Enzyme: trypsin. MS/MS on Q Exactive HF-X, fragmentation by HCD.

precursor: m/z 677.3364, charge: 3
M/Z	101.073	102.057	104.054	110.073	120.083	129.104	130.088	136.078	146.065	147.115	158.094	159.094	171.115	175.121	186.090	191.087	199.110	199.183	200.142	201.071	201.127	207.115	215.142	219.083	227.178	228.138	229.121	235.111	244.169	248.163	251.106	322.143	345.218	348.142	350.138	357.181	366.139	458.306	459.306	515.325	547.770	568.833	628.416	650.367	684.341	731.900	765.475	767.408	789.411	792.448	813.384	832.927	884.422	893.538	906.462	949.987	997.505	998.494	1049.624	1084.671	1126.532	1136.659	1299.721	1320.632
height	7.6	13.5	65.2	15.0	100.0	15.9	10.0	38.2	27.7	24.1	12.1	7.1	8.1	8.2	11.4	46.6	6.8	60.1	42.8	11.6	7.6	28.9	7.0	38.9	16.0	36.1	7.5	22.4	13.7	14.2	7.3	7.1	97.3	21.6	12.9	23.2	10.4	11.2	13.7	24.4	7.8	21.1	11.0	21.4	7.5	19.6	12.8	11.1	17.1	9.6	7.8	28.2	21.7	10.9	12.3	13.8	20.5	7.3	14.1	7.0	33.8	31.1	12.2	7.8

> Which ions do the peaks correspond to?
147.115 [y1], 248.163 [y2], 345.218 [y3], 458.306 [y4], 515.325 [y5], 628.416 [y6], 765.475 [y7], 893.538 [y8], 1049.624 [y10], 1136.659 [y11], 568.833 [y11²⁺], 1299.721 [y12], 650.367 [y12²⁺], 731.900 [y13²⁺], 789.411 [y14²⁺], 832.927 [y15²⁺], 906.462 [y16²⁺], 949.987 [y17²⁺], 219.083 [b2], 129.104 [y1-H2O], 130.088 [y1-NH3], 201.071 [b2-H2O], 348.142 [b3-H2O], 191.087 [a2], 171.115 [internal-IG], 199.110 [internal-PT], 200.142 [internal-VQ-CO], 207.115 [internal-SF-CO], 228.138 [internal-VQ], 235.111 [internal-SF], 251.106 [internal-YS], 322.143 [internal-SFS], 350.138 [internal-FSD], 101.073 [imm Q], 104.054 [imm M], 110.073 [imm H], 120.083 [imm F], 136.078 [imm Y]

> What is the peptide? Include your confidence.
  MSFSDYYSGVQHIGIPTK (confidence 0.99)

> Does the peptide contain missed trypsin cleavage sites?
Count: 0.

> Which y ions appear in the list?
y1, y2, y3, y4, y5, y6, y7, y8, y10, y11, y12, y13, y14, y15, y16 and y17.

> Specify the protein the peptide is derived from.
VOC family protein (KII88_01870, A0AB35FXA3, Leuconostoc gelidum), residues 1 to 18; the same sequence is also encoded elsewhere (other genes: 1).

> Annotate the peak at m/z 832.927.
Identity of m/z 832.927: y15²⁺ - the last 15 residues (SDYYSGVQHIGIPTK), charge 2+.